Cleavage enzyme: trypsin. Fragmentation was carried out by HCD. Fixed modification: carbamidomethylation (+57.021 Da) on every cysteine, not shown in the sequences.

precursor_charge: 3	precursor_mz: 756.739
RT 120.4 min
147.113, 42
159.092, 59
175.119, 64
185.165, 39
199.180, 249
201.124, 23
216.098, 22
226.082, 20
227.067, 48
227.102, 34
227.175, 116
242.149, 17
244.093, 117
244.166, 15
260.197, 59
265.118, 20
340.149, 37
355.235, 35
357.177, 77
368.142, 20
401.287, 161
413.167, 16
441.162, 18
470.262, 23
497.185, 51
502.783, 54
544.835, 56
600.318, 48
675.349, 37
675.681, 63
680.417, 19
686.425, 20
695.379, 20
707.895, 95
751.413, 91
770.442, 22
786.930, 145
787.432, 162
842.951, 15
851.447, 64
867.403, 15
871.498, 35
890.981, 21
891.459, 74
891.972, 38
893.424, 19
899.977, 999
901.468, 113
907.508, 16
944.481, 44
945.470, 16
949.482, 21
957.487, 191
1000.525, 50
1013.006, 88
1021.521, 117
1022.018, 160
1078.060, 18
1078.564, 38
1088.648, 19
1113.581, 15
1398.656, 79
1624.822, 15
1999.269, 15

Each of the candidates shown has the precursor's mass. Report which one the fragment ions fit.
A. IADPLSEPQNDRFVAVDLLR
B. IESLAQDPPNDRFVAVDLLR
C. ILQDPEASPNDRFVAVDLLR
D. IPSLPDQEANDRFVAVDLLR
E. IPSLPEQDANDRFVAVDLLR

Which one? C, ILQDPEASPNDRFVAVDLLR. b and y ions matched: 6 for A, 7 for B, 16 for C, 7 for D and 6 for E.

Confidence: firm
Peak annotations: {"175.119": "y1", "199.180": "a2", "216.098": "int(QD-28)", "227.102": "int(PE)", "227.175": "b2", "242.149": "int(LQ)", "244.093": "int(QD)", "355.235": "b3", "357.177": "int(LQD)", "401.287": "y3", "413.167": "int(DPEA)", "470.262": "b4", "544.835": "y9^2+", "686.425": "y6", "707.895": "y12^2+", "751.413": "y13^2+", "786.930": "y14^2+", "787.432": "y14^2+ isotope", "851.447": "y15^2+", "890.981": "y16-18^2+", "891.459": "y16-17^2+", "899.977": "y16^2+", "957.487": "y17^2+", "1013.006": "y18-17^2+", "1021.521": "y18^2+", "1022.018": "y18^2+ isotope", "1078.060": "y19^2+", "1078.564": "y19^2+ isotope", "1088.648": "y9"}